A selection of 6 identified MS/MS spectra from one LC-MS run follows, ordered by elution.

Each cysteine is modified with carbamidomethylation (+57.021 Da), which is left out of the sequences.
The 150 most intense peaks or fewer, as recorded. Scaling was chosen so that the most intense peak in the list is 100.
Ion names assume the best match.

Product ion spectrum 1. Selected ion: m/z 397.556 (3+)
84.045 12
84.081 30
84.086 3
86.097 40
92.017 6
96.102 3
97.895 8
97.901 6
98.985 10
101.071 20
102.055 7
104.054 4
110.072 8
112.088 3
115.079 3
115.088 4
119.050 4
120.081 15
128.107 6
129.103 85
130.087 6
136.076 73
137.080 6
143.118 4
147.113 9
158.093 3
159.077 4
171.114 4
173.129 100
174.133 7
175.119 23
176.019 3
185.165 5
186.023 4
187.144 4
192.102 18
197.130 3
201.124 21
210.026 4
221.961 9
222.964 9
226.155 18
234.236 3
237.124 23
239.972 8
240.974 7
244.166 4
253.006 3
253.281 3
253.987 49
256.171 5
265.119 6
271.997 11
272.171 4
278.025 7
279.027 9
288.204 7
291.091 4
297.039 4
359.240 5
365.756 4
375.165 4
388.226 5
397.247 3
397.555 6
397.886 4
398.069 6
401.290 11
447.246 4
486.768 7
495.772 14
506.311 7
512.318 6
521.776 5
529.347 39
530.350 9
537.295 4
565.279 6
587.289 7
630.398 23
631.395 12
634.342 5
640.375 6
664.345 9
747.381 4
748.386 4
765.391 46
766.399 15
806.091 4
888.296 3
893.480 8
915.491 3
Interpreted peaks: a2+ (173.129) | y6+ (765.391) | imm(K-NH3) (84.081) | y1+ (175.119) | b2+ (201.124) | imm(F) (120.081) | y6+ 13C (766.399) | y8++ (495.772) | imm(E-H2O) (84.045) | y5+ (664.345) | y7+ (893.480) | y8-H2O++ (486.768) | a2+ 13C (174.133) | imm(E) (102.055) | precursor+++ (397.555) | y4+ (565.279) | y6-H2O+ (747.381) | precursor+++ 13C (397.886) | y6-H2O+ 13C (748.386) | y7++ (447.246) | y1-NH3+ (158.093) | imm(R-NH3) (112.088)
Top candidate: TVPKTVENFR (confidence 0.99)

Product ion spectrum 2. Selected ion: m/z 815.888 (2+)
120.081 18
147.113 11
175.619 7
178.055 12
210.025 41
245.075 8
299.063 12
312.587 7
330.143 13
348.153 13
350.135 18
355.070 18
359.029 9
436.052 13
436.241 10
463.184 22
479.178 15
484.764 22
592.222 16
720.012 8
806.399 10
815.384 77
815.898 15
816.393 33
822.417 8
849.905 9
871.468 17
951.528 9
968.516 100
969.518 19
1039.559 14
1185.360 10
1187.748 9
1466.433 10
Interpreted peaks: y10+ (968.516) | b4+ (463.184) | y10++ (484.764) | y10+ 13C (969.518) | imm(F) (120.081) | internal SFD (350.135) | y9+ (871.468) | b5+ (592.222) | precursor++ (815.898) | internal SFDE (479.178) | y11+ (1039.559) | b3+ (348.153) | b3-H2O+ (330.143) | y1+ (147.113) | y9++ (436.241)
Top candidate: (+42.01)-ASFDEAPPGNAKAGEK (confidence 0.90)

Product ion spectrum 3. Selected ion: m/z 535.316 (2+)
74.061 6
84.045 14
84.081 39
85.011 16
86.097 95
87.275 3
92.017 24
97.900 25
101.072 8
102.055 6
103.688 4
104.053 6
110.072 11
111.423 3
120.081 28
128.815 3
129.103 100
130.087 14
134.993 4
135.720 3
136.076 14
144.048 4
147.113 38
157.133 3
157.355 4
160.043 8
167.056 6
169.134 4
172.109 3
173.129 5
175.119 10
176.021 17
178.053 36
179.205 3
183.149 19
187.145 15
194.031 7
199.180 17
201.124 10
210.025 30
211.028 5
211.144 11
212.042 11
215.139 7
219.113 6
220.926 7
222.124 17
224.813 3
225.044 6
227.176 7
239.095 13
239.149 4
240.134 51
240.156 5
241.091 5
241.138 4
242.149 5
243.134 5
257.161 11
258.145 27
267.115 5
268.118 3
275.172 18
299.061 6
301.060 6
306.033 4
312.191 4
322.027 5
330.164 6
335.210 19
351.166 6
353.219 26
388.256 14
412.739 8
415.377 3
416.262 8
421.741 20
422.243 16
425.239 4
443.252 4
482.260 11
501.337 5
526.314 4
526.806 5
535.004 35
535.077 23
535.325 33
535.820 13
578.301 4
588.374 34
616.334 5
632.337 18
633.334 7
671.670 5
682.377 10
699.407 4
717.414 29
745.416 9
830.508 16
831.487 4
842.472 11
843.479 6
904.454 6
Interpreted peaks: y1-H2O+ (129.103) | imm(L/I) (86.097) | b2+ (240.134) | imm(K-NH3) (84.081) | y1+ (147.113) | y5+ (588.374) | y6+ (717.414) | y2-NH3+ (258.145) | b3+ (353.219) | b3-H2O+ (335.210) | y2+ (275.172) | b2-H2O+ (222.124) | a1+ (84.045) | y1-NH3+ (130.087) | y3+ (388.256) | b4+ (482.260) | y2-H2O+ (257.161) | b6+ (682.377) | imm(Q) (101.072) | imm(E) (102.055) | internal LES (330.164) | precursor-NH3++ (526.806) | y4+ (501.337) | precursor-H2O++ (526.314) | b2+ 13C (241.138) | y6-H2O+ (699.407) | internal LESL (443.252)
Top candidate: (-17.03)-QKLESLLQK (confidence 0.99)

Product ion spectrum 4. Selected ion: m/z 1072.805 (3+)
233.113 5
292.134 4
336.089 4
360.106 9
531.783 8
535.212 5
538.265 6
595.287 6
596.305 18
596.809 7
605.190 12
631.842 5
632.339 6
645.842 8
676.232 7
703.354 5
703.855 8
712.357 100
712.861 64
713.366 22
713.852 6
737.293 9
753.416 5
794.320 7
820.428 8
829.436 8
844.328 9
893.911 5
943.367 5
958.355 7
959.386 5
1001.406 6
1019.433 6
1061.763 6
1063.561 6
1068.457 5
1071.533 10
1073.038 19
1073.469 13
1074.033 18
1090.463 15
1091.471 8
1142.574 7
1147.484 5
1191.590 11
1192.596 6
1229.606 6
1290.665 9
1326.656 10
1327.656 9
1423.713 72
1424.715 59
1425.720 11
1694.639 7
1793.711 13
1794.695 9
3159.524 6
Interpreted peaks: y15++ (712.357) | y15+ (1423.713) | y15++ 13C (712.861) | y15+ 13C (1424.715) | y15++ 13C2 (713.366) | b12+ (1090.463) | b19+ (1793.711) | y15+ 13C2 (1425.720) | y14+ (1326.656) | internal DED (360.106) | b7+ (737.293) | y14+ 13C (1327.656) | y7+ (829.436) | b12+ 13C (1091.471) | y15-NH3++ (703.855) | b18+ (1694.639) | y12+ (1142.574) | b8+ (794.320) | y13+ (1229.606) | b11+ (1019.433) | b11-H2O+ (1001.406) | b13+ (1147.484) | y2+ (233.113) | y15-H2O++ (703.354)
Top candidate: MYQGGEAGGPAAGGMDEDVPPSAGGAGPKIEEVD (confidence 0.90)

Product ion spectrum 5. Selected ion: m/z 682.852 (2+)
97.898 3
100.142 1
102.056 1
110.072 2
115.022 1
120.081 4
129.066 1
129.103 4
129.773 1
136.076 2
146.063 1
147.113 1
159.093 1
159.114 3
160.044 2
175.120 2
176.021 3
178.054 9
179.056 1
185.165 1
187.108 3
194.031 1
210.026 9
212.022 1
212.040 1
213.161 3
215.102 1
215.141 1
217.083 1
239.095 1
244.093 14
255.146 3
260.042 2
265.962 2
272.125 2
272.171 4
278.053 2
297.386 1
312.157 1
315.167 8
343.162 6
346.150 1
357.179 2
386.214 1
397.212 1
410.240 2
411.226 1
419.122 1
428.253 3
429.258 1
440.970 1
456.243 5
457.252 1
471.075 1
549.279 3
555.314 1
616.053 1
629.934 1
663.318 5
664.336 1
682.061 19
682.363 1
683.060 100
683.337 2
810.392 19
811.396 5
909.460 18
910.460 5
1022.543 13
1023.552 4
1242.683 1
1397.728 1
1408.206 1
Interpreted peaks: y6+ (810.392) | y7+ (909.460) | b3+ (244.093) | y8+ (1022.543) | a4+ (315.167) | b4+ (343.162) | y5+ (663.318) | b5+ (456.243) | y7+ 13C (910.460) | y6+ 13C (811.396) | y2+ (272.171) | y8+ 13C (1023.552) | imm(F) (120.081) | a5+ (428.253) | internal DV-CO (187.108) | y2-NH3+ (255.146) | y4+ (549.279) | internal VL (213.161) | internal GDV (272.125) | imm(Y) (136.076) | y1+ (175.120) | y3+ (386.214) | internal VL-CO (185.165) | b2+ (129.066) | b6+ (555.314) | a5+ 13C (429.258) | internal DV (215.102)
Top candidate: AGDVLVFNYNPR (confidence 0.99)

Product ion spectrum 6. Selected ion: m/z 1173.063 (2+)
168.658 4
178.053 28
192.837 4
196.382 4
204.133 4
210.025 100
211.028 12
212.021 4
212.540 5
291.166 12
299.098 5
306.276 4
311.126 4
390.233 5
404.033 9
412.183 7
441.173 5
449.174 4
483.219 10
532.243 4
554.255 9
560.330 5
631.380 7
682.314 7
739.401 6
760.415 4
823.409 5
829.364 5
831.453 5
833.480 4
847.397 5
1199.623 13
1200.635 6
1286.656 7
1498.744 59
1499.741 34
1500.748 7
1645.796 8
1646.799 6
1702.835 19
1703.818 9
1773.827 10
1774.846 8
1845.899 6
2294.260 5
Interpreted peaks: y16+ (1498.744) | y16+ 13C (1499.741) | y18+ (1702.835) | y13+ (1199.623) | y3+ (291.166) | y19+ (1773.827) | b6-H2O+ (483.219) | b7-H2O+ (554.255) | y17+ (1645.796) | y14+ (1286.656) | y7+ (631.380) | b9-H2O+ (682.314) | b5-H2O+ (412.183) | y16+ 13C2 (1500.748) | y13+ 13C (1200.635) | y17+ 13C (1646.799) | y6+ (560.330) | y9+ (831.453) | y17++ (823.409) | y4+ (390.233) | b10+ (847.397) | y8+ (760.415) | y2+ (204.133)
Top candidate: SIDGGAAAGFPDSPEAAAEAGLVSGK (confidence 0.90)

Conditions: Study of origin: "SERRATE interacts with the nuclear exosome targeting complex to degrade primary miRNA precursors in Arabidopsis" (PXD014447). Source organism: Arabidopsis thaliana. Co-immunoprecipitation with tagged NEXT complex subunits (ZCCHC8A, ZCCHC8B, RBM7) and SERRATE from Arabidopsis flowers was used to identify interaction partners, compared with control IPs in wild-type Col-0. The study tests whether SERRATE recruits the nuclear exosome targeting complex to degrade primary miRNA precursors. The enzyme used for digestion was trypsin. Run on Q Exactive.